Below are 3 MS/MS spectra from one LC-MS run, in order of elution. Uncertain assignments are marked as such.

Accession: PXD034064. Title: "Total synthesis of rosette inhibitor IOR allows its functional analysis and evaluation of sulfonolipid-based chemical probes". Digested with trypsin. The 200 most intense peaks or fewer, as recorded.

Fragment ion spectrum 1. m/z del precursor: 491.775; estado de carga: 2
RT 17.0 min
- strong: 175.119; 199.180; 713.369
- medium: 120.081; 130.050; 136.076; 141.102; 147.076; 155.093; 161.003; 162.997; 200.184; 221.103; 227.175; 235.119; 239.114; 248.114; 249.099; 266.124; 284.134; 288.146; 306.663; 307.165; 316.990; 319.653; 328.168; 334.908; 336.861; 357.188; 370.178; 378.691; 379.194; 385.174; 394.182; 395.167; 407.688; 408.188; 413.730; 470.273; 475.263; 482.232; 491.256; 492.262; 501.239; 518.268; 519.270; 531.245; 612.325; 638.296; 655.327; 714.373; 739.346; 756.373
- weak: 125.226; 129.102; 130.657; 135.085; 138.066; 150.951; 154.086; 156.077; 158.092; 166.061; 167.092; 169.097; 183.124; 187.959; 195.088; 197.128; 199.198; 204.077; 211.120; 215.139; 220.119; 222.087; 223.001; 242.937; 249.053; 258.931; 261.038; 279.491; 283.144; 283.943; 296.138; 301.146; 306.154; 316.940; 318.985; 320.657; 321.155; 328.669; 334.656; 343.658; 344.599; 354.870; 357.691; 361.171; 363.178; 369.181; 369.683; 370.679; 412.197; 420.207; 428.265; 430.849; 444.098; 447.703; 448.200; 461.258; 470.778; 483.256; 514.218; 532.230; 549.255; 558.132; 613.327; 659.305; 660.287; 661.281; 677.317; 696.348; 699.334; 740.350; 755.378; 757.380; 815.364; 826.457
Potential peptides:
#1 LITHGK[Carbamyl]DR (85%)
#2 other (15%)
Peaks accounted for: 158.092 -> y1-NH3, 175.119 -> y1, 199.180 -> a2, 200.184 -> a2+i, 227.175 -> b2, 296.138 -> int. THG, 319.653 -> y5-NH3^2, 328.168 -> y5^2, 328.669 -> y5^2+i, 370.178 -> y6-NH3^2, 370.679 -> y6-NH3^2+i, 378.691 -> y6^2, 379.194 -> y6^2+i, 483.256 -> p-NH3^2, 501.239 -> y4-NH3, 518.268 -> y4, 519.270 -> y4+i, 638.296 -> y5-NH3, 655.327 -> y5, 739.346 -> y6-NH3, 740.350 -> y6-NH3+i, 756.373 -> y6, 757.380 -> y6+i

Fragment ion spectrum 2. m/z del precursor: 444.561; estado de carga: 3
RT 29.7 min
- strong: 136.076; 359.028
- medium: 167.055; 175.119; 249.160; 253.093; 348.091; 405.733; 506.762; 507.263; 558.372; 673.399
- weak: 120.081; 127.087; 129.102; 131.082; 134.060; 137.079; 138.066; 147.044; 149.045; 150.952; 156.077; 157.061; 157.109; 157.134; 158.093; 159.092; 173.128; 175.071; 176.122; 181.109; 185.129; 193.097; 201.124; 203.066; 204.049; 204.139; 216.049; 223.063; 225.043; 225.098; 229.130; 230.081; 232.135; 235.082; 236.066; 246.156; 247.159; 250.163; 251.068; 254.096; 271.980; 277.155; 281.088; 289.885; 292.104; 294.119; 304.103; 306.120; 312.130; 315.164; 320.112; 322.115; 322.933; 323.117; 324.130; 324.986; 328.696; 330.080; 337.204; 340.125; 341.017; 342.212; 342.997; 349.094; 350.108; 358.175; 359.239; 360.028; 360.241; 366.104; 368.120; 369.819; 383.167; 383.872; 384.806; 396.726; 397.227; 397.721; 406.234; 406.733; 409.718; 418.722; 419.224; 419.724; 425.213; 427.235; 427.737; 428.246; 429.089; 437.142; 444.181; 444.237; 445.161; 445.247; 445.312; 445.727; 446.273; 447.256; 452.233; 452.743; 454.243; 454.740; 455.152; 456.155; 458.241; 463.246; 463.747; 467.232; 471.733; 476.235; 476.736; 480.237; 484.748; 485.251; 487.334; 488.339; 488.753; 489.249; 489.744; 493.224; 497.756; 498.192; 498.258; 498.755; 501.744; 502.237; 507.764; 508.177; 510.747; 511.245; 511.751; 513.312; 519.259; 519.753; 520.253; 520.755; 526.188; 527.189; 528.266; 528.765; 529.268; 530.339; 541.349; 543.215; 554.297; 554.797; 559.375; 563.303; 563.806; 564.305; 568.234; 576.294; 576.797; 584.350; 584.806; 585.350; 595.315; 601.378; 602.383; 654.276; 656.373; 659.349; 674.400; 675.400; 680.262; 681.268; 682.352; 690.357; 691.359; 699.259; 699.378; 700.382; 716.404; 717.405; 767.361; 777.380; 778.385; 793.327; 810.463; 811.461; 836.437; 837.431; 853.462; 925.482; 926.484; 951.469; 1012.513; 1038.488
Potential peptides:
#1 YISDHDAK[Carbamyl]IAR (50%)
#2 [Carbamyl]-YISDHDAKIAR (40%)
Too few site-determining ions to place the modification firmly.
Peaks accounted for, taking the likeliest candidate: 136.076 -> imm Y, 137.079 -> imm Y+i, 157.109 -> y1-H2O, 157.134 -> int. IA-CO, 158.093 -> y1-NH3, 173.128 -> int. IS-CO, 175.071 -> int. SD-CO, 175.119 -> y1, 176.122 -> y1+i, 185.129 -> int. IA, 201.124 -> int. IS, 203.066 -> int. SD, 225.098 -> int. DH-CO, 229.130 -> y2-NH3, 246.156 -> y2, 247.159 -> y2+i, 249.160 -> a2, 250.163 -> a2+i, 253.093 -> int. DH, 254.096 -> int. DH+i, 277.155 -> b2, 322.115 -> int. SDH-H2O, 323.117 -> int. SDH-H2O+i, 324.130 -> int. HDA, 340.125 -> int. SDH, 342.212 -> y3-NH3, 358.175 -> int. DAK[Carbamyl], 359.239 -> y3, 360.241 -> y3+i, 368.120 -> int. DHD, 418.722 -> y7-NH3^2, 419.224 -> y7-NH3^2+i, 419.724 -> y7-NH3^2+2i, 427.235 -> y7^2, 427.737 -> y7^2+i, 455.152 -> int. SDHD, 456.155 -> int. SDHD+i, 476.235 -> y8-NH3^2, 476.736 -> y8-NH3^2+i, 484.748 -> y8^2, 485.251 -> y8^2+i, 513.312 -> y4-NH3, 519.259 -> y9-H2O^2, 519.753 -> y9-NH3^2, 520.253 -> y9-NH3^2+i, 520.755 -> y9-NH3^2+2i, 528.266 -> y9^2, 528.765 -> y9^2+i, 529.268 -> y9^2+2i, 530.339 -> y4, 576.294 -> y10-NH3^2, 576.797 -> y10-NH3^2+i, 584.350 -> y5-NH3, 584.806 -> y10^2, 585.350 -> y5-NH3+i, 601.378 -> y5, 602.383 -> y5+i, 699.378 -> y6-NH3, 700.382 -> y6-NH3+i, 716.404 -> y6, 717.405 -> y6+i, 836.437 -> y7-NH3, 853.462 -> y7, 951.469 -> y8-NH3, 1038.488 -> y9-NH3

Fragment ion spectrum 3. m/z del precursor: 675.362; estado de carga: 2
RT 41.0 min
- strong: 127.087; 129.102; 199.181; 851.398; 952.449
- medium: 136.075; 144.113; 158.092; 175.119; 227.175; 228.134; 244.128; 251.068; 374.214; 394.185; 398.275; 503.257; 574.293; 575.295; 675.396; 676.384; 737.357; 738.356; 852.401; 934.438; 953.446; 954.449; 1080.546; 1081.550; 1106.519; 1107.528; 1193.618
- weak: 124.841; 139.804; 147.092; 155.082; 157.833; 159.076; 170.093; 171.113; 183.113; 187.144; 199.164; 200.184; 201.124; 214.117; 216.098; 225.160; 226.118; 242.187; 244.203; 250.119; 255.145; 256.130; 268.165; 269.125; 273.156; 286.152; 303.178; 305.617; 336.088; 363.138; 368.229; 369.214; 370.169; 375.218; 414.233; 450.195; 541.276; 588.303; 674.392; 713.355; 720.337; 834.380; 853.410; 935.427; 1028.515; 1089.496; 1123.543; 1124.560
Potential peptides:
#1 LLK[Carbamyl]TNYAEAQR (90%)
Peaks accounted for: 136.075 -> imm Y, 158.092 -> y1-NH3, 175.119 -> y1, 199.181 -> a2, 200.184 -> a2+i, 216.098 -> int. TN, 227.175 -> b2, 255.145 -> int. K[Carbamyl]T-H2O, 273.156 -> int. K[Carbamyl]T, 286.152 -> y2-NH3, 303.178 -> y2, 374.214 -> y3, 375.218 -> y3+i, 398.275 -> b3, 450.195 -> int. TNYA, 503.257 -> y4, 574.293 -> y5, 575.295 -> y5+i, 588.303 -> b10^2, 720.337 -> y6-NH3, 737.357 -> y6, 738.356 -> y6+i, 834.380 -> y7-NH3, 851.398 -> y7, 852.401 -> y7+i, 853.410 -> y7+2i, 934.438 -> y8-H2O, 935.427 -> y8-NH3, 952.449 -> y8, 953.446 -> y8+i, 954.449 -> y8+2i, 1106.519 -> y9-NH3, 1107.528 -> y9-NH3+i, 1123.543 -> y9